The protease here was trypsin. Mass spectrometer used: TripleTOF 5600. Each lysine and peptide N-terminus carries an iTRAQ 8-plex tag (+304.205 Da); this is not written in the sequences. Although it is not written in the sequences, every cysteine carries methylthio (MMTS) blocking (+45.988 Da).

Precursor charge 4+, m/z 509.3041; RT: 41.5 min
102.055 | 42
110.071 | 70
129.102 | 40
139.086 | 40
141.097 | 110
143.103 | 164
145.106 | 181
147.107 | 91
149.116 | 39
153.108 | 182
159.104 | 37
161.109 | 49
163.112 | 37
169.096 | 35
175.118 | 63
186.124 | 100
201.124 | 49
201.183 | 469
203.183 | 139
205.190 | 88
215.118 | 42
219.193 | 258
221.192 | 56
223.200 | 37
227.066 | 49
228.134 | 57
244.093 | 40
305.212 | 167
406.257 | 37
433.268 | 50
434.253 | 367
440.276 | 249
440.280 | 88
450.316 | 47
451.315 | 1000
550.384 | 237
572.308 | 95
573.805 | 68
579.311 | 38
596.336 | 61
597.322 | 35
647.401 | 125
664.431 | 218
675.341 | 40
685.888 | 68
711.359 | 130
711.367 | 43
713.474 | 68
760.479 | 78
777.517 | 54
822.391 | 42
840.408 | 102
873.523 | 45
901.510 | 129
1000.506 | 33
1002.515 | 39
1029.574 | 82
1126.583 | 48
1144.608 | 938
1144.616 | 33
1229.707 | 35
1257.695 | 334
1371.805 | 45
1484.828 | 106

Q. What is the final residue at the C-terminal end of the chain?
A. Lysine [K].

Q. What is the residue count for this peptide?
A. Its length is 9 residues.

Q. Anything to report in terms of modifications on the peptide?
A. No, none.

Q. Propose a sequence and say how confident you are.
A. EKELCIGRK 95%

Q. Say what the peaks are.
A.
- 451.315: y1
- 664.431: y3
- 777.517: y4
- 434.253: b1
- 1257.695: b5
- 685.888: b6++
- 647.401: y3-NH3
- 760.479: y4-NH3
- 406.257: a1
- 102.055: imm(E)
- 305.212: whole tag

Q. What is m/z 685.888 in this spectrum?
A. The m/z 685.888 peak is b6++, meaning the first 6 residues (EKELCI), charge 2+.

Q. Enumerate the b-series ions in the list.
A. b1, b5 and b6.

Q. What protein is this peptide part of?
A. Cytohesin-4 (CYTH4, Q9UIA0), residues 62 to 70.

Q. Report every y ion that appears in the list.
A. y1, y3 and y4.